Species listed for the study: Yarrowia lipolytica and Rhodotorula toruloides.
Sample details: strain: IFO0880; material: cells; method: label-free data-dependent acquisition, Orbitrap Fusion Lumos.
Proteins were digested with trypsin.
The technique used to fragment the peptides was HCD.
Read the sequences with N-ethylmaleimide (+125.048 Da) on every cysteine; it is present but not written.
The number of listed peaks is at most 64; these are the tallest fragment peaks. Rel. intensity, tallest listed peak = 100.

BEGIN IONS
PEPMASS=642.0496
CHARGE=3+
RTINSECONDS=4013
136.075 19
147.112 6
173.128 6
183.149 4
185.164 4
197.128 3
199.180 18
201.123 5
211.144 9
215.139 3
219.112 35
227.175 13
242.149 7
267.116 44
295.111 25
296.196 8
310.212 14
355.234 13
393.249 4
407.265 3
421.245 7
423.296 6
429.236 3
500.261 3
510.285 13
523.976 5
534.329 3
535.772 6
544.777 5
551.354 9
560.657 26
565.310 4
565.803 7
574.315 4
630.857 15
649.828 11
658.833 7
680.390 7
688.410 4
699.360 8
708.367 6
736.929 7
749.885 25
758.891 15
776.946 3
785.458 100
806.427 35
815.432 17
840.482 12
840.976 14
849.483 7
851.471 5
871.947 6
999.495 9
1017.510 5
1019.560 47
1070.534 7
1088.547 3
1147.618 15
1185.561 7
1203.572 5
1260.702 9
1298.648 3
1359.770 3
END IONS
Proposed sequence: ILQPLVIQPAYSNALRK
Reliability: firm, 99%
Next best: none
Modified residues: none
Molecular formula: C89H150N24O23
Precursor error: -1.9 ppm
Bond coverage: 10 of 16
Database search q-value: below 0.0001
Measured neutral mass: 1923.127 Da
Identified fragments:
136.075: imm. Y
147.112: y1
183.149: internal PL-CO
199.180: a2
211.144: internal PL
227.175: b2
242.149: internal LQ
310.212: internal PLV
355.234: b3
423.296: internal PLVI
510.285: y9(2+)
523.976: y14(3+)
551.354: internal PLVIQ
565.310: y10-H2O(2+)
565.803: y10-NH3(2+)
574.315: y10(2+)
630.857: y11(2+)
680.390: y12(2+)
688.410: y6
736.929: y13(2+)
776.946: y14-NH3(2+)
785.458: y14(2+)
840.482: y15-H2O(2+)
840.976: y15-NH3(2+)
849.483: y15(2+)
851.471: y7
1019.560: y9
1147.618: y10
1260.702: y11
1359.770: y12